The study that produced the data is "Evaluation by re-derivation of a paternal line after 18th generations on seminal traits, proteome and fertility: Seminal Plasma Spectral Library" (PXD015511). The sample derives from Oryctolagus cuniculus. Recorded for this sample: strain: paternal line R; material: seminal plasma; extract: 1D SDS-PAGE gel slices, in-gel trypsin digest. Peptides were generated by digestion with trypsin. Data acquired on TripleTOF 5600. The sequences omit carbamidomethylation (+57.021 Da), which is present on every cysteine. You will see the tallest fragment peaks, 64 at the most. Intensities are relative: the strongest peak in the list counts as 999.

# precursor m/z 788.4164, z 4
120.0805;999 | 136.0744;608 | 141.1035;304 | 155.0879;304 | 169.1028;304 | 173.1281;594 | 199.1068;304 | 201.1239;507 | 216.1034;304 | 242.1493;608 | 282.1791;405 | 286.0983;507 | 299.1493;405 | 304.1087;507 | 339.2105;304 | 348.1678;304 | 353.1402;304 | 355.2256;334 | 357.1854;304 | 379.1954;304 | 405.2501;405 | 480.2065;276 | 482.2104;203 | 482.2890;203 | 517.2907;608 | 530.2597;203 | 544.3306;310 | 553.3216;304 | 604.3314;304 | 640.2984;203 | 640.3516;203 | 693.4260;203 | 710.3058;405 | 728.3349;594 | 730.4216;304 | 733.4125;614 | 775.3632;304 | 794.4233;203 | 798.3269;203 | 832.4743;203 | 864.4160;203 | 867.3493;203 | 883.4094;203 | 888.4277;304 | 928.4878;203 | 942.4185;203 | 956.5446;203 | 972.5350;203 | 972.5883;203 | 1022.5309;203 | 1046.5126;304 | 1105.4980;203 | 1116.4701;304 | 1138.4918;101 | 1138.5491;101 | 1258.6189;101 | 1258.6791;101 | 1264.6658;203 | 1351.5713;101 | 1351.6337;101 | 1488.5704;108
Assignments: 733.4125 y7, 832.4743 y8, 1264.6658 y12, 242.1493 b2, 693.4260 b7, 120.0805 imm. F
Match: LQLPALGLTCPDEHVEILDGFVLSESLGK
Assignment confidence: 60%
Neutral mass: 3149.636 Da